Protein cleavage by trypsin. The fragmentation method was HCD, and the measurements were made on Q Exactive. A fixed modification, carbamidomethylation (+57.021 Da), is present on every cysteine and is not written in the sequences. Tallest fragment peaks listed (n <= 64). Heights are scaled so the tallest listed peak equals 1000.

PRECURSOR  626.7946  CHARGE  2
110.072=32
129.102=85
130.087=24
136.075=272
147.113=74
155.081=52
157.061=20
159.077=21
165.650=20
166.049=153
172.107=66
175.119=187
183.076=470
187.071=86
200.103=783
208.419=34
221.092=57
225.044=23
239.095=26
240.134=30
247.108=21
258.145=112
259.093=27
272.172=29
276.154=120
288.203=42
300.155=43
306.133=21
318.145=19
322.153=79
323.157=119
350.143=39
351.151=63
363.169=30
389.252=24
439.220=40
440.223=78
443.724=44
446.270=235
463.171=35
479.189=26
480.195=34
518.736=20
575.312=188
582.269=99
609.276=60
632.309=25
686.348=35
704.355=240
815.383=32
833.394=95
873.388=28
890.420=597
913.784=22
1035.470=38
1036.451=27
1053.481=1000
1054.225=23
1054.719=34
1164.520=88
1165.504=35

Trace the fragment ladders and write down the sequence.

The precursor appears at m/z 626.7946 with charge 2+; its neutral mass is 1251.575 Da.

y series, C-terminal residue first, counted from water plus a proton (19.018):
y1 175.119: +156.101 = R
y2 288.203: +113.084 = L/I
y3 389.252: +101.049 = T
y4 446.270: +57.018 = G
y5 575.312: +129.042 = E
y6 704.355: +129.043 = E
y7 833.394: +129.039 = E
y8 890.420: +57.026 = G
y9 1053.481: +163.061 = Y
Delta mass, final y ion to intact peptide (MH+): 199.10 = maybe A + Q; order not shown

b fragments, read from the N-terminus, starting with one proton (1.007):
b2 200.103: +199.096 = maybe A + Q; order not shown
b3 363.169: +163.066 = Y

Sequence with mass gaps: <199.096>YGEEEGTLR. Mass does not tell L from I, so L stands for either.

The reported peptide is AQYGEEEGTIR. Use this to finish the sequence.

199.096 = AQ (calculated 199.096)
Peptide mass: 1251.573 Da (calculated).

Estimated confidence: 0.99
Peaks accounted for: 136.08 is Imm-Y, 159.08 is int. GT, 172.11 is a2, 175.12 is y1, 183.08 is b2-NH3, 187.07 is int. GE, 200.10 is b2, 221.09 is int. YG, 259.09 is int. EE, 288.20 is y2, 363.17 is b3, 389.25 is y3, 446.27 is y4, 518.74 is y9-NH3^2+, 575.31 is y5, 582.27 is y10-H2O^2+, 686.35 is y6-H2O, 704.36 is y6, 815.38 is y7-H2O, 833.39 is y7, 873.39 is y8-NH3, 890.42 is y8, 1035.47 is y9-H2O, 1036.45 is y9-NH3, 1053.48 is y9, 1164.52 is y10-NH3